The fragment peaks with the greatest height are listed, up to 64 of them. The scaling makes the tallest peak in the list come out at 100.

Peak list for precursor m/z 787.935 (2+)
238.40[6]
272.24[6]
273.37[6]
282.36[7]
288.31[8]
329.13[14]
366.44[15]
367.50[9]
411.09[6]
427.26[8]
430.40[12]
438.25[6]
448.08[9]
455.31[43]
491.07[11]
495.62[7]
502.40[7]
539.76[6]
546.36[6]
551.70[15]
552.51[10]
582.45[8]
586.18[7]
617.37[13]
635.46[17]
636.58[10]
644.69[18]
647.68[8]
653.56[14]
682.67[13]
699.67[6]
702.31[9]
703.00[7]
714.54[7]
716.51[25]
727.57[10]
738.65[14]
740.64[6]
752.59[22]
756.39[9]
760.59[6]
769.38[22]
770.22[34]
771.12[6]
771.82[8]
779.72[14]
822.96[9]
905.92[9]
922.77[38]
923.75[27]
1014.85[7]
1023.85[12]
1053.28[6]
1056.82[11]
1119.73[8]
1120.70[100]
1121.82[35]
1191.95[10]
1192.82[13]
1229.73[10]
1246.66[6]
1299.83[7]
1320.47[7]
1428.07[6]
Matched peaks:
272.24 → y2 +PR
922.77 → y9
1023.85 → y10 +T
1120.70 → y11 +P
1191.95 → y12 +A
455.31 → b4
653.56 → b6 +PT
238.40 → b2-H2O
366.44 → b3-H2O
438.25 → b4-NH3
635.46 → b6-H2O
1229.73 → b12-NH3
923.75 → y9 13C
1121.82 → y11 13C
Proposed sequence: [+57.0215]-TPQAPTPANLVVGPR
How sure: 30%
Precursor neutral mass: 1573.855 Da

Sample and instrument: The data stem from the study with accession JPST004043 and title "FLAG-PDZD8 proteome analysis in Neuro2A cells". The sample was sourced from Mus musculus. Sample conditions: strain: Neuro2A; material: anti-FLAG immunoprecipitate from whole cell extract; extract: anti-FLAG affinity purification, SDS-PAGE. enzyme=trypsin. Data acquired on LTQ Orbitrap. Fragment tolerance: 0.5 m/z.